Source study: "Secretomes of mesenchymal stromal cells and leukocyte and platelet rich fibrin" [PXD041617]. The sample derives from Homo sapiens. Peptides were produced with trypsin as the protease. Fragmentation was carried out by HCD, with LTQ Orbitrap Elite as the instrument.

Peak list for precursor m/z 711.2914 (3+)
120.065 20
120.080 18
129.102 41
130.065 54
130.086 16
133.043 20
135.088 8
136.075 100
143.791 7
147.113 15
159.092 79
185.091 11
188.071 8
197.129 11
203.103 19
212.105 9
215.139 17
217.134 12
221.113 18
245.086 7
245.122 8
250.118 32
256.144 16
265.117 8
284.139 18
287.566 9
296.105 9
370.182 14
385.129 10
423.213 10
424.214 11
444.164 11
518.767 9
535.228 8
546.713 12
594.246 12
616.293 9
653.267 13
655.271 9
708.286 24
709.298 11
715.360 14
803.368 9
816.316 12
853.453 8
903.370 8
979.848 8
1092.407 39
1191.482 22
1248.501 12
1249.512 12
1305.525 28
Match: NYC(+57.02)RNPDGDVGGPWC(+57.02)YTT
Posterior probability: 90%
Calculated mass: 2130.8524 Da; Mass error: -0.0 ppm; Intensity explained: 54%; Bond coverage: 8 of 17; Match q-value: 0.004; Protein's organism: Homo sapiens; Observed mass: 2130.852 Da
Peak assignments: y1+ (120.065); immonium C(cam) (133.043); immonium Y (136.075); immonium W (159.092); y2-H2O+ (203.103); y2+ (221.113); a2+ (250.118); int PW-CO (256.144); int YT (265.117); int PW (284.139); b9++ (546.713); b4+ (594.246); b12++ (653.267); b5+ (708.286); b9+ (1092.407); b10+ (1191.482); b11+ (1248.501); b11+ M+1 (1249.512); b12+ (1305.525)